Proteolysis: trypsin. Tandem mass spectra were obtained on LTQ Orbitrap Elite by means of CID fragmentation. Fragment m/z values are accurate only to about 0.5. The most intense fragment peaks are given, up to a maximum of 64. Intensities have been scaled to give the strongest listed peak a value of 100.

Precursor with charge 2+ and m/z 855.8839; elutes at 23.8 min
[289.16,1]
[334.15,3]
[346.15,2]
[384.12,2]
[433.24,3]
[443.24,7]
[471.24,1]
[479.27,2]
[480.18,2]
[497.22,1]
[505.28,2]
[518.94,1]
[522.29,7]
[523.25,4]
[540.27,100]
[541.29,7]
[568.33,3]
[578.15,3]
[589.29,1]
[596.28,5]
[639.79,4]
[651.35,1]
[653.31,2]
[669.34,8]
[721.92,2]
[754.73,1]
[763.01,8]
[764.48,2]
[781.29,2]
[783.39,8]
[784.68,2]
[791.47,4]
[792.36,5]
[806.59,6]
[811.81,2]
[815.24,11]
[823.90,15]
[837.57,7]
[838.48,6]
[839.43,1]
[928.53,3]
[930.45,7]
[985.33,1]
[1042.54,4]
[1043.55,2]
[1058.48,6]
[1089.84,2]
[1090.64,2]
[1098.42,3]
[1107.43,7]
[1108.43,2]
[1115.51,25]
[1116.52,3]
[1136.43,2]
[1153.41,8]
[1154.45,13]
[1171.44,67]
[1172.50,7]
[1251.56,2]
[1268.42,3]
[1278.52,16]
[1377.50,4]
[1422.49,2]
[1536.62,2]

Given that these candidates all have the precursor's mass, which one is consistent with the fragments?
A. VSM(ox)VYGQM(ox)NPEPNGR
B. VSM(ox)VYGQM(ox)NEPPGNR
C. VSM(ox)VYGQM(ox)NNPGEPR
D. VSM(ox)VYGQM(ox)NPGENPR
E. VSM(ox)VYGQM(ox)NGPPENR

Answer: B
Matched b and y ions stand at 21 for A, 25 for B, 18 for C, 18 for D and 20 for E.

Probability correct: 0.99
Peak identities: y2 = 289.16 | y3 = 346.15 | y4 = 443.24 | y5 = 540.27 | y6 = 669.34 | y7 = 783.39 | y8 = 930.45 | y9 = 1058.48 | y10 = 1115.51 | y11 = 1278.52 | y11++ = 639.79 | y12 = 1377.50 | y13++ = 763.01 | y14++ = 806.59 | b3 = 334.15 | b4 = 433.24 | b5 = 596.28 | b6 = 653.31 | b7 = 781.29 | b8 = 928.53 | b9 = 1042.54 | b10 = 1171.44 | b11 = 1268.42 | b13 = 1422.49 | b14 = 1536.62 | y5-H2O = 522.29 | y10-NH3 = 1098.42 | b5-H2O = 578.15 | b7-NH3 = 764.48 | b10-H2O = 1153.41 | b10-NH3 = 1154.45 | b11-NH3 = 1251.56 | a5 = 568.33 | y5 M+1 = 541.29 | b9 M+1 = 1043.55 | y10 M+1 = 1116.52 | b10 M+1 = 1172.50